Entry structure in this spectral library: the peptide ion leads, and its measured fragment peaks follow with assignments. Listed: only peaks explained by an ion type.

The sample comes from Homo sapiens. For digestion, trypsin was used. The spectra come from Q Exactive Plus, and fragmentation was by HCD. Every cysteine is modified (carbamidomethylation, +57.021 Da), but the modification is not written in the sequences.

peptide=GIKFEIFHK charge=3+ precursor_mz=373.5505
120.081 64 imm F
129.103 100 y(1)-H2O
130.087 28 y(1)-NH3
143.118 67 a(2)
147.113 44 y(1)
171.113 7 b(2)
266.161 16 y(2)-H2O
284.172 24 y(2)
398.220 4 internal-IFH
405.214 5 internal-KFE
428.267 5 b(4)-H2O
431.241 15 y(3)
446.277 6 b(4)
474.769 3 y(7)++
544.325 6 y(4)
575.321 8 b(5)
655.358 4 y(5)-H2O
673.363 5 y(5)
820.437 7 y(6)
Confidence: near certain

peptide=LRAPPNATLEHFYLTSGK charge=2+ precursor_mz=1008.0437
129.103 37 y(1)-H2O
147.113 21 y(1)
167.118 15 internal-PP-CO
186.087 15 internal-NA
195.113 35 internal-PP
204.134 18 y(2)
253.166 23 b(2)-NH3
267.109 10 internal-EH
270.193 20 b(2)
291.167 39 y(3)
341.230 21 b(3)
392.214 63 y(4)
505.299 40 y(5)
600.828 72 b(11)++
668.362 41 y(6)
674.363 100 b(12)++
755.894 95 b(13)++
812.435 45 b(14)++
815.431 22 y(7)
837.931 11 y(15)++
853.954 33 b(15)-H2O++
862.960 14 b(15)++
934.555 14 b(9)
952.492 17 y(8)
999.037 42 precursor-H2O++
1063.590 56 b(10)
1200.649 30 b(11)
1319.726 19 a(12)
1347.726 22 b(12)
1482.780 13 a(13)
1510.783 19 b(13)
1595.870 14 a(14)
1623.868 20 b(14)
Confidence: near certain

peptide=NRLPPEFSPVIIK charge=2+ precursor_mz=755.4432
120.081 43 imm F
129.103 100 y(1)-H2O
130.087 39 y(1)-NH3
147.113 66 y(1)
169.134 20 internal-PV-CO
183.150 10 internal-LP-CO
185.092 8 internal-SP
197.129 27 internal-PV
211.145 8 internal-LP
242.187 8 y(2)-H2O
254.125 12 b(2)-NH3
260.197 44 y(2)
271.152 13 b(2)
310.214 10 internal-PVI
373.282 15 y(3)
384.235 17 b(3)
462.241 27 b(8)-H2O++
471.247 17 b(8)++
510.768 18 b(9)-H2O++
519.773 24 b(9)++
569.311 14 b(10)++
569.406 7 y(5)
707.388 14 b(6)
854.455 12 b(7)
923.473 18 b(8)-H2O
941.487 34 b(8)
1109.615 21 a(10)
1137.608 45 b(10)
1222.698 27 a(11)
1250.693 32 b(11)
1335.782 13 a(12)
1363.783 9 b(12)
Confidence: near certain

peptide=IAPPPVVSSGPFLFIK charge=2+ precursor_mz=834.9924
120.081 58 imm F
129.103 49 y(1)-H2O
130.087 17 y(1)-NH3
141.102 10 internal-AP-CO
147.113 34 y(1)
157.134 10 a(2)
167.118 11 b(2)-H2O
169.097 14 internal-AP
169.134 24 internal-PV-CO
185.129 15 b(2)
195.113 20 internal-PP
197.129 28 internal-PV
260.197 19 y(2)
294.181 14 internal-PPV
329.147 9 internal-SSGP
391.236 11 internal-PPPV
393.251 12 internal-PPVV
407.266 15 y(3)
490.305 11 internal-PPPVV
645.878 13 y(12)++
694.404 100 y(13)++
742.930 53 y(14)++
995.557 20 y(9)
1094.628 20 y(10)
1290.750 35 y(12)
1387.802 17 y(13)
Confidence: near certain

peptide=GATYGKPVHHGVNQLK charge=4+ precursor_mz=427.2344
129.066 16 b(2)
129.103 100 y(1)-H2O
130.087 24 y(1)-NH3
136.076 26 imm Y
147.113 24 y(1)
260.197 7 y(2)
334.189 5 internal-PVH
342.179 4 internal-VNQ
398.230 12 y(7)++
466.758 11 y(8)++
485.276 3 y(4)-NH3
502.302 6 y(4)
528.270 3 internal-PVHHG
564.819 19 y(10)++
657.378 6 y(12)++
658.391 13 y(6)
795.448 11 y(7)
932.511 4 y(8)
Confidence: near certain